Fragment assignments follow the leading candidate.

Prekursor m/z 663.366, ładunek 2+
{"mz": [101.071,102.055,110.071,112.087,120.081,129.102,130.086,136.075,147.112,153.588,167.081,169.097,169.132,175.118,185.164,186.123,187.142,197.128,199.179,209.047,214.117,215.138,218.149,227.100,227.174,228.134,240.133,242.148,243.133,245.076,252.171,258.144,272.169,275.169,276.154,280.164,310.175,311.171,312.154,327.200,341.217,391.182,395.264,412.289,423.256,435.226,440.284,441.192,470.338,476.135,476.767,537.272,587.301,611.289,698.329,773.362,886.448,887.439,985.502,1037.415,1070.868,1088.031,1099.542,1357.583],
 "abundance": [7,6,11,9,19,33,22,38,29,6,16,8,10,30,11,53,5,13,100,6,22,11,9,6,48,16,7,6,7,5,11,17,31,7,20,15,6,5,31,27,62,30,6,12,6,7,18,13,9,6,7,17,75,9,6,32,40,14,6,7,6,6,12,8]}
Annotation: 147.11 (y1); 276.15 (y2); 391.18 (y3); 587.30 (y5); 773.36 (y7); 886.45 (y8); 227.17 (b2); 341.22 (b3); 440.28 (b4); 129.10 (y1-H2O); 130.09 (y1-NH3); 258.14 (y2-H2O); 698.33 (y6-H2O); 423.26 (b4-NH3); 199.18 (a2); 412.29 (a4); 169.13 (internal PV-CO); 186.12 (internal NV-CO); 197.13 (internal PV); 214.12 (internal NV); 227.10 (internal EP); 228.13 (internal IN); 245.08 (internal DE); 312.15 (internal PVD); 327.20 (internal INV); 441.19 (internal EPVD); 102.06 (imm(E))
Putative peptide: LINVLGEPVDEK (firm, 99%)
Mods: none; Monoisotopic mass: 1324.7238 Da; Explained intensity: 65%; Bonds covered: 8 of 11; Protein match: ATP synthase subunit beta (atpD, A0A0K2G7Z8); Protein positions: 96-107; Neutral mass: 1324.717 Da

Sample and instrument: The sample derives from Nitrospira moscoviensis. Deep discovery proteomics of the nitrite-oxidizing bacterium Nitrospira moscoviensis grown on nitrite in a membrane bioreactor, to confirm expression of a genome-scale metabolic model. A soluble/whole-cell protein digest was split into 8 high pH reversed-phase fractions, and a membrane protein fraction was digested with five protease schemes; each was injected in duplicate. Recorded for this sample: run type: fraction series; strain: M-1; genome: NZ_CP011801.1; material: cells; medium: NOB mineral salts medium with nitrite; setting: membrane bioreactor, steady state; extract: soluble protein fraction, high pH reversed-phase fractionated; fraction: high pH fraction 3. The protein sample was treated with trypsin for digestion. Acquisition was done on Q Exactive.